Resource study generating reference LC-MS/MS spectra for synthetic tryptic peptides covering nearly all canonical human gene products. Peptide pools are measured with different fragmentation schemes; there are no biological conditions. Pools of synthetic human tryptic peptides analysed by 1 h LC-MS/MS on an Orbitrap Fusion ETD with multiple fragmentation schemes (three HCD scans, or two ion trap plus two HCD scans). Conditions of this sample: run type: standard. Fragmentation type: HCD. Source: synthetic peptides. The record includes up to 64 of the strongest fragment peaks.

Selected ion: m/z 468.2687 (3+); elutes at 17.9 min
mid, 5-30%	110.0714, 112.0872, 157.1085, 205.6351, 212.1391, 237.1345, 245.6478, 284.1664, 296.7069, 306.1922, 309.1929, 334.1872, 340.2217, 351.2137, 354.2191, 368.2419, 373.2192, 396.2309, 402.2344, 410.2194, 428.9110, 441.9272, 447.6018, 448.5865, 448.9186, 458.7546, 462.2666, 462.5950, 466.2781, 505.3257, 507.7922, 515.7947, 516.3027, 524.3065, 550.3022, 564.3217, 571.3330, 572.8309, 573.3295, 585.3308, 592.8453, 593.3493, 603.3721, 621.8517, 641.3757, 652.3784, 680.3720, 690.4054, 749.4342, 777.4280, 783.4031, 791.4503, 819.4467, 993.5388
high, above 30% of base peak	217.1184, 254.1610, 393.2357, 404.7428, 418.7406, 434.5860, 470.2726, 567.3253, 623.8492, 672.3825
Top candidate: RPRPLSEPPRPT
Certainty: near certain
Mods: none
Monoisotopic mass: 1401.7841 Da
Precursor error: +0.1 ppm
Bond coverage: 9 of 11
Order taken from the database: P4-L5, P11-T12
What each peak is: 217.1184 [y2], 373.2192 [y3], 470.2726 [y4], 567.3253 [y5], 284.1664 [y5²⁺], 783.4031 [y7], 993.5388 [y9], 623.8492 [y11²⁺], 254.1610 [b2], 205.6351 [b3²⁺], 354.2191 [b6²⁺], 418.7406 [b7²⁺], 515.7947 [b9²⁺], 550.3022 [y5-NH3], 237.1345 [b2-NH3], 393.2357 [b3-NH3], 245.6478 [b4-NH3²⁺], 603.3721 [b5-NH3], 690.4054 [b6-NH3], 819.4467 [b7-NH3], 458.7546 [b8-NH3²⁺], 585.3308 [b10-NH3²⁺], 462.2666 [parent-H2O³⁺], 462.5950 [parent-NH3³⁺], 351.2137 [int(PRP)], 680.3720 [int(PRPLSE)], 112.0872 [immonium R-NH3]